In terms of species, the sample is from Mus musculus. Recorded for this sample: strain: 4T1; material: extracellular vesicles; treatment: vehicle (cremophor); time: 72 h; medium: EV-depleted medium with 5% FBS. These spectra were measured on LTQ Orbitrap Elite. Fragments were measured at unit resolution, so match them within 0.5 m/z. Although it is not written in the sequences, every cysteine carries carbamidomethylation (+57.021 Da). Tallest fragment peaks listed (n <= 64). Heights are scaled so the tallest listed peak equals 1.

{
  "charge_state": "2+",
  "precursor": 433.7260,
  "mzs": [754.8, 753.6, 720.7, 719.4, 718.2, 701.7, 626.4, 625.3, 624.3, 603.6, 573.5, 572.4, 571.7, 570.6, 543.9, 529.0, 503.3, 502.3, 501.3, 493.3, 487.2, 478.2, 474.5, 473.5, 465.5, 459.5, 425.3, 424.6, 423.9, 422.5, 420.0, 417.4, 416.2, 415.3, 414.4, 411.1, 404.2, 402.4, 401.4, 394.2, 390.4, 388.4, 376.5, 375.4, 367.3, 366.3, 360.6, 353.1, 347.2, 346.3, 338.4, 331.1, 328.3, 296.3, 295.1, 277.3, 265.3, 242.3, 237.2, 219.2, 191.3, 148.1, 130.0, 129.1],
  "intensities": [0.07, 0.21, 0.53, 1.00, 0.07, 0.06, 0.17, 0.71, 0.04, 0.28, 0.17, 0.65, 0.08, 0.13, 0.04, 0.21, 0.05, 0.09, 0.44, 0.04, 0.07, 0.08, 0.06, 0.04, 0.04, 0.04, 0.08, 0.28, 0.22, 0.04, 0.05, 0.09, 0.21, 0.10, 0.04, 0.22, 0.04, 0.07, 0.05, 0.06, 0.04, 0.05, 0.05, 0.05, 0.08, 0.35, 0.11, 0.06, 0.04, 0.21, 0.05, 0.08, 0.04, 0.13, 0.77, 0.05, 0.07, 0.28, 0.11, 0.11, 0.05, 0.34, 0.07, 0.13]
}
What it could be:
- IKCVAFE - 99%
Modifications: only the fixed ones | Formula: C39H63N9O11S | Precursor mass error: +0.8 ppm | Explained intensity: 53% | Observed mass: 865.437 Da
Explained peaks: 148.1 [y1]; 242.3 [b2]; 295.1 [y2]; 366.3 [y3]; 367.3 [y3 13C]; 402.4 [b3]; 424.6 [precursor-H2O 2+]; 501.3 [b4]; 502.3 [b4 13C]; 572.4 [b5]; 573.5 [b5 13C]; 625.3 [y5]; 626.4 [y5 13C]; 719.4 [b6]